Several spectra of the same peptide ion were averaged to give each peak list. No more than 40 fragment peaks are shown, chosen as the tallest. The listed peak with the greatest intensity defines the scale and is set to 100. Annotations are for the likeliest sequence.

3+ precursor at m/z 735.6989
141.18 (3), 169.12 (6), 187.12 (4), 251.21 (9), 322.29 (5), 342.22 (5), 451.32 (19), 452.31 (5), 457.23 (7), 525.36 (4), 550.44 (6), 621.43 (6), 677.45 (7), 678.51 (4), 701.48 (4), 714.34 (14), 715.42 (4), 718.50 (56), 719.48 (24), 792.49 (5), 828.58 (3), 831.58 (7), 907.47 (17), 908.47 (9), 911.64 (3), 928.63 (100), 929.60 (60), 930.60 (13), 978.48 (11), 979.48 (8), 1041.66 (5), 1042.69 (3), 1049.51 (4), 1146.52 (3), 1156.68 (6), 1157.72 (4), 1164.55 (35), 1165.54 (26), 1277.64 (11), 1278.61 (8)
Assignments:
m/z 251.21: b2
m/z 322.29: b3
m/z 451.32: b4
m/z 452.31: b4 isotope
m/z 525.36: b10(2+)
m/z 550.44: y4
m/z 621.43: y5
m/z 677.45: b6
m/z 701.48: y6-17
m/z 718.50: y6
m/z 719.48: y6 isotope
m/z 792.49: b7
m/z 828.58: b16(2+)
m/z 831.58: y7
m/z 907.47: b8
m/z 908.47: b8 isotope
m/z 911.64: y8-17
m/z 928.63: y8
m/z 929.60: y8 isotope
m/z 978.48: b9
m/z 979.48: b9 isotope
m/z 1041.66: y9
m/z 1042.69: y9 isotope
m/z 1049.51: b10
m/z 1146.52: b11-18
m/z 1156.68: y10
m/z 1157.72: y10 isotope
m/z 1164.55: b11
m/z 1165.54: b11 isotope
m/z 1277.64: b12
m/z 1278.61: b12 isotope
Top candidate: LHAEPEDDAADLPLPALFDR
Est. probability: 99%
Runners-up: n/a
Monoisotopic mass: 2204.0750 Da
Share of listed intensity explained: 89%

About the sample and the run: The biological source of the sample is Zea mays. Acquired with HCD fragmentation. The fragment scans are low resolution (about ±0.5 m/z).